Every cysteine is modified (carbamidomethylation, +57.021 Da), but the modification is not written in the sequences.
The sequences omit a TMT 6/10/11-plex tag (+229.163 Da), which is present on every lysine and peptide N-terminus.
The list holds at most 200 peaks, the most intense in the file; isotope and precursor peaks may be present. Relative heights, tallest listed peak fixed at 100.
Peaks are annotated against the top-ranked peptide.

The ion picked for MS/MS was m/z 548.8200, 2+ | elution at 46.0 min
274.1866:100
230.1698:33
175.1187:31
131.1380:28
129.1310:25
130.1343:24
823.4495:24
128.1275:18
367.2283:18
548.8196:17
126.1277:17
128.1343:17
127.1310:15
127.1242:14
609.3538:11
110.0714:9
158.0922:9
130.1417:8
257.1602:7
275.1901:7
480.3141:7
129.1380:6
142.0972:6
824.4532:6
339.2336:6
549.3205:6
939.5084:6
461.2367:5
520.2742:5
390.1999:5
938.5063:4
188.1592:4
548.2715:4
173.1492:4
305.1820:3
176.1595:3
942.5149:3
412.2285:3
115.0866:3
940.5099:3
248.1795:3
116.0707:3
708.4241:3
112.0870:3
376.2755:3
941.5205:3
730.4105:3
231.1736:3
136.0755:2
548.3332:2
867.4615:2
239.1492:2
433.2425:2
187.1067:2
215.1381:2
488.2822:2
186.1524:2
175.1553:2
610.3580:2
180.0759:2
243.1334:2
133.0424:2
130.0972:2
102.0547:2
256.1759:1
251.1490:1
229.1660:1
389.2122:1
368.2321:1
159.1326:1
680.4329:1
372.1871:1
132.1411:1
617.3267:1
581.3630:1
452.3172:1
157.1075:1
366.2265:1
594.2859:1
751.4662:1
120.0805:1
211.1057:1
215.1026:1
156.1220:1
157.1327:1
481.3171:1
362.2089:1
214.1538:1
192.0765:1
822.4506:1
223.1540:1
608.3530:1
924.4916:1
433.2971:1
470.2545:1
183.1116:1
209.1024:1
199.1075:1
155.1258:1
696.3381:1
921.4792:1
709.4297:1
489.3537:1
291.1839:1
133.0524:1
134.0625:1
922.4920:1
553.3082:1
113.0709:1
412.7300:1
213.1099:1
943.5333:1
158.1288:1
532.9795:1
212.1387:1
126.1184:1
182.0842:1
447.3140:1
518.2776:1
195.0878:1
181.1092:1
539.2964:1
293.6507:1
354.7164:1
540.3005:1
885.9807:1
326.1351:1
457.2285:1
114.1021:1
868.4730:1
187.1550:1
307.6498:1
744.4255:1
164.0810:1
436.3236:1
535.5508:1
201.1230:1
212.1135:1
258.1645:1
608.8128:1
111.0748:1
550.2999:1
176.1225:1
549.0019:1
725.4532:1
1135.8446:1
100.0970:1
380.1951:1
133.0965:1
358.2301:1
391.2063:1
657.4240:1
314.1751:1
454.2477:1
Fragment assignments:
  175.1187 y1
  274.1866 y2
  389.2122 y3
  488.2822 y4
  617.3267 y5
  730.4105 y6
  367.2283 b1
  480.3141 b2
  609.3538 b3
  708.4241 b4
  354.7164 b4++
  823.4495 b5
  412.2285 b5++
  157.1075 y1-H2O
  158.0922 y1-NH3
  256.1759 y2-H2O
  257.1602 y2-NH3
  372.1871 y3-NH3
  339.2336 a1
  452.3172 a2
  581.3630 a3
  680.4329 a4
  548.8196 precursor++
  187.1067 VD-CO internal
  215.1026 VD internal
  215.1381 LE-CO internal
  243.1334 LE internal
  457.2285 LEVD internal
  102.0547 Imm-E
  110.0714 Imm-H
  112.0870 Imm-R-NH3
  230.1698 cleaved tag
  126.1184 tag reporter
  126.1277 tag reporter
  127.1242 tag reporter
  127.1310 tag reporter
  128.1275 tag reporter
  128.1343 tag reporter
  129.1310 tag reporter
  129.1380 tag reporter
  130.1343 tag reporter
  130.1417 tag reporter
  131.1380 tag reporter
  111.0748 Imm-H 13C
  132.1411 tag reporter 13C
  176.1225 y1 13C
  231.1736 cleaved tag 13C
  258.1645 y2-NH3 13C
  275.1901 y2 13C
  368.2321 b1 13C
  412.7300 b5++ 13C
  481.3171 b2 13C
  549.3205 precursor++ 13C
  610.3580 b3 13C
  709.4297 b4 13C
  824.4532 b5 13C
Putative peptide: HLEVDVR (0.99)
Mods: only the fixed ones | Molecular formula: C45[13C]4H82N13[15N]O14 | Calculated mass: 1095.6239 Da | Precursor mass error: +1.4 ppm | Share of listed intensity explained: 78% | From protein: Inter-alpha-trypsin inhibitor heavy chain 2 (ITIH2, A0AAA9RW75) | Position in protein: 281-287 | Protein's organism: Bos taurus | Neutral mass: 1095.625 Da

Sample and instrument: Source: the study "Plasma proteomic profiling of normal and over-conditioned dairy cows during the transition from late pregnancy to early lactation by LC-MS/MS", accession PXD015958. Sampled organism(s): Bos taurus. The study asks how the plasma proteome of dairy cows changes during the transition from late pregnancy to early lactation, and whether it differs between over-conditioned (high body condition score) and normal cows. Plasma from 5 cows per group at days -49, +7 and +21 relative to calving was measured by TMT 10plex quantitative proteomics, with a pooled internal standard in each plex. Experimental condition: strain: Holstein; material: blood plasma. enzyme=trypsin. The instrument in this experiment was Q Exactive Plus.